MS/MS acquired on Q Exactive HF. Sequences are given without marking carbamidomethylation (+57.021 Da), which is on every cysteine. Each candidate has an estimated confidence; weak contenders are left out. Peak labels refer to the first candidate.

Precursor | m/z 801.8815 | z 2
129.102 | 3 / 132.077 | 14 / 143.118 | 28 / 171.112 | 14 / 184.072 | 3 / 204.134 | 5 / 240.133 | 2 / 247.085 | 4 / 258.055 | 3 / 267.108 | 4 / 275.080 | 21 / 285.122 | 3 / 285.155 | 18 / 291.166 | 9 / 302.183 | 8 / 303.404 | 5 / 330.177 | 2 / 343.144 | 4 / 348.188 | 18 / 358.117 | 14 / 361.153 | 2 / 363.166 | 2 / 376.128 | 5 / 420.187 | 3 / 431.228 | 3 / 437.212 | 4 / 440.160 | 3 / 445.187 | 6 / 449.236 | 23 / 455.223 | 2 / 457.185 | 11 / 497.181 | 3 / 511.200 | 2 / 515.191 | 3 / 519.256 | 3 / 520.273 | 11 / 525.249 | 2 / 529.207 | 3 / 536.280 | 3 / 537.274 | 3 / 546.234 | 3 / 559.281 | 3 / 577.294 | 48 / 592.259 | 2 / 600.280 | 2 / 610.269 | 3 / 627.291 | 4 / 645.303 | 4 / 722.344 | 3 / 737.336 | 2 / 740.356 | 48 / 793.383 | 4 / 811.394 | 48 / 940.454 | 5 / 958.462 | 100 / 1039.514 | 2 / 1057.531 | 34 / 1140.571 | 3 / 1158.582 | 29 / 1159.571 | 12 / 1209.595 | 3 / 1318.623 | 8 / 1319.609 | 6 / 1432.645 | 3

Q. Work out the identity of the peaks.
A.
* 204.134 = y2 +GK
* 291.166 = y3 +S
* 348.188 = y4 +G
* 449.236 = y5 +T
* 520.273 = y6 +A
* 577.294 = y7 +G
* 740.356 = y8 +Y
* 811.394 = y9 +A
* 958.462 = y10 +F
* 1057.531 = y11 +V
* 1158.582 = y12 +T
* 1432.645 = y14 +NC
* 171.112 = b2 +GI
* 285.155 = b3 +N
* 445.187 = b4 +C
* 546.234 = b5 +T
* 645.303 = b6 +V
* 129.102 = y1-H2O
* 330.177 = y4-H2O
* 431.228 = y5-H2O
* 559.281 = y7-H2O
* 722.344 = y8-H2O
* 940.454 = y10-H2O
* 1039.514 = y11-H2O
* 1140.571 = y12-H2O
* 529.207 = b5-NH3
* 627.291 = b6-H2O
* 143.118 = a2
* 247.085 = int. NC-CO
* 275.080 = int. NC
* 343.144 = int. CTV-H2O
* 358.117 = int. NCT-H2O
* 361.153 = int. CTV
* 363.166 = int. AYGA
* 376.128 = int. NCT
* 1159.571 = y12 13C

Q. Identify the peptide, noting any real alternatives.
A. GINCTVFAYGATGSGK
How sure: 99%
Alternatives: nothing close

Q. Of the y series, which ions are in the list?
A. y2, y3, y4, y5, y6, y7, y8, y9, y10, y11, y12 and y14.

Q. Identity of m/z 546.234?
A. The ion at m/z 546.234 is b5, corresponding to the first 5 residues (GINCT), charge 1+.

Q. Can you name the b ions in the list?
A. b2, b3, b4, b5 and b6.